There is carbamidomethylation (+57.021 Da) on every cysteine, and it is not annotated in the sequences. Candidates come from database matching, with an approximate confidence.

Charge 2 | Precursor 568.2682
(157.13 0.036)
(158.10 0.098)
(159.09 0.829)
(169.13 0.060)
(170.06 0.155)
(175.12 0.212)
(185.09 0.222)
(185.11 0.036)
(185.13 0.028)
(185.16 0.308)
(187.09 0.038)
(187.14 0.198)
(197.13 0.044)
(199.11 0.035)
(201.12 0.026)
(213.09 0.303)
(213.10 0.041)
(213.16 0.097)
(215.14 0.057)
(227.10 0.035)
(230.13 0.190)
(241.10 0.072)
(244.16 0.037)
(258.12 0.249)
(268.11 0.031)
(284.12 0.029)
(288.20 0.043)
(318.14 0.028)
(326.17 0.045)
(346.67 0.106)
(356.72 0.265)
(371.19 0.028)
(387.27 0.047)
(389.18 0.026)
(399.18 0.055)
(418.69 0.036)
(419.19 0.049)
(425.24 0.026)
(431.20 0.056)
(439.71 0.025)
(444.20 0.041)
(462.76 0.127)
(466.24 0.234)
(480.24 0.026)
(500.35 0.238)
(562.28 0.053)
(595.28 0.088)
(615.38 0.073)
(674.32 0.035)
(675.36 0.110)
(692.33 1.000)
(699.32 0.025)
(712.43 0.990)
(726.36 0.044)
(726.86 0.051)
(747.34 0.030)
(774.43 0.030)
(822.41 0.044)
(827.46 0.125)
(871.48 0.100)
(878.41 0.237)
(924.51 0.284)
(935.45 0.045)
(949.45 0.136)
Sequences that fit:
1. WAWPEGYAR (confident)
Elemental formula: C55H70N14O13 | Calculated monoisotopic mass: 1134.5247 Da | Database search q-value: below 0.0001 | Protein: Carbamoyl phosphate synthase small chain (carA, Q5LTN6) | Species: Ruegeria pomeroyi | Order not fixed by the main ion series: G6-A8
Matched peaks:
y(1) 175.12
y(4) 466.24
y(5) 595.28
y(6) 692.33
y(6)^2+ 346.67
y(7) 878.41
y(7)^2+ 439.71
y(8) 949.45
b(2) 258.12
b(3) 444.20
y(6)-18 674.32
y(7)-17^2+ 431.20
a(2) 230.13
int(PE-28) 199.11
int(PE) 227.10
int(PEG) 284.12
imm. W 159.09
Probably mixed in: VLPDPDLVIR, charge 2, m/z 568.84; its peaks: b(2) 213.16, y(2) 288.20, y(3) 387.27, b(4) 425.24, y(4) 500.35, y(5) 615.38, y(6) 712.43, y(7) 827.46, y(8) 924.51

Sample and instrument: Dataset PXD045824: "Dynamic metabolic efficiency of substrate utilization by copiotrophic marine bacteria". The study's record names Alteromonas macleodii and Ruegeria pomeroyi DSS-3. Sample conditions: strain: DSS-3; material: cells; medium: acetate. Peptides were produced with trypsin as the protease. The mass spectrometer used for acquisition was Orbitrap Fusion.